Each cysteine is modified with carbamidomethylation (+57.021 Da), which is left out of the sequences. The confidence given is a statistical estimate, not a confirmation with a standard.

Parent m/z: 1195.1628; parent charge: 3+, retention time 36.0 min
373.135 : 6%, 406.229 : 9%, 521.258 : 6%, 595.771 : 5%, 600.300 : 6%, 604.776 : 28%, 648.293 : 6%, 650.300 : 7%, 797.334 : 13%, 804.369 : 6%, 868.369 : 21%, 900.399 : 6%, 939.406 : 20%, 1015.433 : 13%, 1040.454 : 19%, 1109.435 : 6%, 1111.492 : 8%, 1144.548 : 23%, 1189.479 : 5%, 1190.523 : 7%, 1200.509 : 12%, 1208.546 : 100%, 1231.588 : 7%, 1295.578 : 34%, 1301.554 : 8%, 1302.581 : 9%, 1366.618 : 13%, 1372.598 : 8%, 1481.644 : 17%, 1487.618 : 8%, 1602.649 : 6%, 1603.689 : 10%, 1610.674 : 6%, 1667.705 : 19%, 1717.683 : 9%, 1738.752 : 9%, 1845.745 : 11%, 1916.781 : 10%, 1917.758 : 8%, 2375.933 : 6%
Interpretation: SSKPAEGGGEDGGATADDDGAAGEDASPATAAM[Oxidation]EDGTTK
Confidence: confident, 99%
Modified residues: oxidation on M33
Elemental formula: C139H219N41O68S
Intensity explained: 94%
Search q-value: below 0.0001
From protein: W2 domain-containing protein (Esi_0163_0043, D7FM33)
Species: Ectocarpus siliculosus
Neutral mass: 3582.467 Da
Stretches of unproven order: S1-E6, G7-E10, G12-A14, G20-A21, G36-K39
Annotated peaks: 373.135 int(AGED) | 406.229 y4 | 521.258 y5 | 595.771 y12-H2O++ | 600.300 b6 | 604.776 y12++ | 648.293 y13++ | 650.300 y6 | 797.334 y7 | 804.369 y8-CH4SO | 868.369 y8 | 900.399 b10 | 939.406 y9 | 1015.433 b11 | 1040.454 y10 | 1109.435 b25++ | 1111.492 y11 | 1144.548 y12-CH4SO | 1189.479 p-NH3+++ | 1190.523 y12-H2O | 1200.509 b14 | 1208.546 y12 | 1295.578 y13 | 1301.554 b15 | 1366.618 y14 | 1372.598 b16 | 1481.644 y15 | 1487.618 b17 | 1602.649 b18 | 1610.674 y16 | 1667.705 y17 | 1717.683 b19 | 1738.752 y18 | 1845.745 b21 | 1916.781 b22 | 2375.933 b27

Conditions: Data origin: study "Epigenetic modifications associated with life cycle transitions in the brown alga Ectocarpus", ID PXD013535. Origin (species): Ectocarpus siliculosus. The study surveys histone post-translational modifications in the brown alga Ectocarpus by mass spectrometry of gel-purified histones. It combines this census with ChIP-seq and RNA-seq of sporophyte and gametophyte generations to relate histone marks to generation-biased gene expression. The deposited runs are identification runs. The sample: strain: Ec32; material: histones from isolated nuclei; extract: acid-extracted histones, SDS-PAGE gel band, protease digest. The protein sample was treated with trypsin for digestion. Spectra were acquired by HCD fragmentation; the instrument was Q Exactive HF-X.